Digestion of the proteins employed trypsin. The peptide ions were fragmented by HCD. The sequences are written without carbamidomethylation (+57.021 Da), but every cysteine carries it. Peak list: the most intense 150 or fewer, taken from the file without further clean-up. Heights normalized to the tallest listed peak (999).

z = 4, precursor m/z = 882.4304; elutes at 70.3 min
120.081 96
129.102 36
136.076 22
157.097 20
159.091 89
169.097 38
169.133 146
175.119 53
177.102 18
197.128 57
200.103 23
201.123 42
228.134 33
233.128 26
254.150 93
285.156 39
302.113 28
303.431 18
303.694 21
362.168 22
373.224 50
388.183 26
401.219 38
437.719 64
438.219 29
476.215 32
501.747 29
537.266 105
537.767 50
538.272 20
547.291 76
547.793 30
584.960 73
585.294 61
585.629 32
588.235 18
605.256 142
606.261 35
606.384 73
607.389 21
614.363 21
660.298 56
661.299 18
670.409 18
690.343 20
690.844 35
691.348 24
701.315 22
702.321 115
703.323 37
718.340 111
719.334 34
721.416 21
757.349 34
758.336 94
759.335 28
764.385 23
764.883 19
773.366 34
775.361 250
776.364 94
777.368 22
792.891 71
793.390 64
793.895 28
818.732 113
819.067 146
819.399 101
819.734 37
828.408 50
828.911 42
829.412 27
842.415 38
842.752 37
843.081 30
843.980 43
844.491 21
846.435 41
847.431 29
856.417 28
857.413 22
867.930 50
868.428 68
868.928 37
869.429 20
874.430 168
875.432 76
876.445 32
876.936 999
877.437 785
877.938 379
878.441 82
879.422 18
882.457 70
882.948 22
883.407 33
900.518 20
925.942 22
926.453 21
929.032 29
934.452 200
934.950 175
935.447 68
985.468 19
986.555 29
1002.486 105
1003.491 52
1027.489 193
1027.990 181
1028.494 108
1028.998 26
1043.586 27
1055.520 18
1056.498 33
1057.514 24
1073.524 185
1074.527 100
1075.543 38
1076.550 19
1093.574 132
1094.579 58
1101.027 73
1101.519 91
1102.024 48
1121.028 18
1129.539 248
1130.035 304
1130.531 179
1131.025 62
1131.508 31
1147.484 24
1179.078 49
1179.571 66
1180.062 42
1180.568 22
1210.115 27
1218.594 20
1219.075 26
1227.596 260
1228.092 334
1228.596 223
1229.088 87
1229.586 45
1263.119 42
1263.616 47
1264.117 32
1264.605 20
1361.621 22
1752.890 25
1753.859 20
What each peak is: 175.119 -> y1 +R | 606.384 -> y4 +FKR | 303.694 -> y4^2 | 721.416 -> y5 +D | 1093.574 -> y9 | 547.291 -> y9^2 | 690.844 -> y12^2 +TAD | 764.385 -> y13^2 +F | 792.891 -> y14^2 +G | 828.408 -> y15^2 +A | 876.936 -> y16^2 +P | 584.960 -> y16^3 | 934.452 -> y17^2 +D | 1027.489 -> y18^2 +W | 1101.027 -> y19^2 +F | 1129.539 -> y20^2 +G | 1179.078 -> y21^2 +V | 1227.596 -> y22^2 +P | 818.732 -> y22^3 | 1263.119 -> y23^2 +A | 842.415 -> y23^3 | 362.168 -> b3 +AFE[Methyl] | 476.215 -> b4 +N | 605.256 -> b5 +E | 718.340 -> b6 +L | 775.361 -> b7 +G | 874.430 -> b8 +V | 1002.486 -> b9 +Q | 1073.524 -> b10 +A | 867.930 -> y16-18^2 | 868.428 -> y16-17^2 | 925.942 -> y17-17^2 | 1218.594 -> y22-18^2 | 1219.075 -> y22-17^2 | 588.235 -> b5-17 | 701.315 -> b6-17 | 757.349 -> b7-18 | 758.336 -> b7-17 | 856.417 -> b8-18 | 985.468 -> b9-17 | 1055.520 -> b10-18 | 1056.498 -> b10-17 | 690.343 -> a6 | 846.435 -> a8 | 129.102 -> internal GV-28 | 157.097 -> internal GV | 169.097 -> internal AP | 169.133 -> internal PV-28 | 197.128 -> internal PV | 200.103 -> internal QA | 228.134 -> internal VQ | 254.150 -> internal PVG | 285.156 -> internal GVQ | 302.113 -> internal WD | 401.219 -> internal PVGF | 702.321 -> internal PVGFWD | 120.081 -> imm F | 159.091 -> imm W | 547.793 -> y9^2 13C | 585.294 -> y16^3 13C | 585.629 -> y16^3 13C2 | 606.261 -> b5 13C | 607.389 -> y4 13C | 691.348 -> y12^2 13C | 703.323 -> internal PVGFWD 13C | 759.335 -> b7-17 13C | 764.883 -> y13^2 13C | 776.364 -> b7 13C | 777.368 -> b7 13C2 | 793.390 -> y14^2 13C | 793.895 -> y14^2 13C2 | 819.067 -> y22^3 13C | 819.399 -> y22^3 13C2 | 819.734 -> y22^3 13C3 | 828.911 -> y15^2 13C | 829.412 -> y15^2 13C2 | 842.752 -> y23^3 13C | 843.081 -> y23^3 13C2 | 847.431 -> a8 13C | 857.413 -> b8-18 13C | 868.928 -> y16-17^2 13C | 869.429 -> y16-17^2 13C2 | 875.432 -> b8 13C | 877.437 -> y16^2 13C | 877.938 -> y16^2 13C2 | 878.441 -> y16^2 13C3 | 934.950 -> y17^2 13C | 935.447 -> y17^2 13C2 | 1003.491 -> b9 13C | 1027.990 -> y18^2 13C | 1028.494 -> y18^2 13C2 | 1028.998 -> y18^2 13C3 | 1074.527 -> b10 13C | 1094.579 -> y9 13C | 1101.519 -> y19^2 13C | 1102.024 -> y19^2 13C2 | 1130.035 -> y20^2 13C | 1130.531 -> y20^2 13C2 | 1131.025 -> y20^2 13C3 | 1179.571 -> y21^2 13C | 1180.062 -> y21^2 13C2 | 1180.568 -> y21^2 13C3 | 1228.092 -> y22^2 13C | 1228.596 -> y22^2 13C2 | 1229.088 -> y22^2 13C3 | 1263.616 -> y23^2 13C | 1264.117 -> y23^2 13C2
Peptide: AFE[Methyl]NELGVQAPVGFWDPAGFTADGSVEDFKRR
Probability: 60%
Precursor neutral mass: 3525.692 Da